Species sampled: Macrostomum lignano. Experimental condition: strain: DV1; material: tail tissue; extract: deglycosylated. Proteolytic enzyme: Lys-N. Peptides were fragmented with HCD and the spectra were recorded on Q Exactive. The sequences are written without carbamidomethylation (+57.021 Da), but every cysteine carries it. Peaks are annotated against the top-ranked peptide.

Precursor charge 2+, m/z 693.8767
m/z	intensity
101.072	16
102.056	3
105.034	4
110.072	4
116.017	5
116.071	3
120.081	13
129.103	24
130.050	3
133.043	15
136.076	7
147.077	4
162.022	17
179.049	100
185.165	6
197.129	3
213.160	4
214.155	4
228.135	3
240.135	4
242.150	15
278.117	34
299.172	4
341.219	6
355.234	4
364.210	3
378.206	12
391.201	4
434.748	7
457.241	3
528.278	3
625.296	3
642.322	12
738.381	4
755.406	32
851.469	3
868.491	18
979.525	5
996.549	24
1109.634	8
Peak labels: 179.049 -> y(1), 278.117 -> y(2), 391.201 -> y(3), 457.241 -> b(4), 528.278 -> b(5), 642.322 -> b(6), 755.406 -> b(7), 378.206 -> b(7)++, 868.491 -> b(8), 434.748 -> b(8)++, 996.549 -> b(9), 1109.634 -> b(10), 240.135 -> b(2)-NH3, 625.296 -> b(6)-NH3, 738.381 -> b(7)-NH3, 851.469 -> b(8)-NH3, 979.525 -> b(9)-NH3, 185.165 -> int. LV-CO, 213.160 -> int. LV, 214.155 -> int. LQ-CO, 228.135 -> int. NL, 242.150 -> int. LQ, 299.172 -> int. ANL, 341.219 -> int. NLL, 355.234 -> int. LLQ, 101.072 -> imm Q, 102.056 -> imm E, 133.043 -> imm C(cam)
Best hit: KQAEANLLQLVC
How sure: confident
Close rivals: none found
Chemical formula: C59H103N17O19S | Calculated monoisotopic mass: 1385.7337 Da | Intensity explained: 80% | Bond coverage: 8 of 11 | Observed mass: 1385.739 Da | Order not shown by the fragments: K1-E4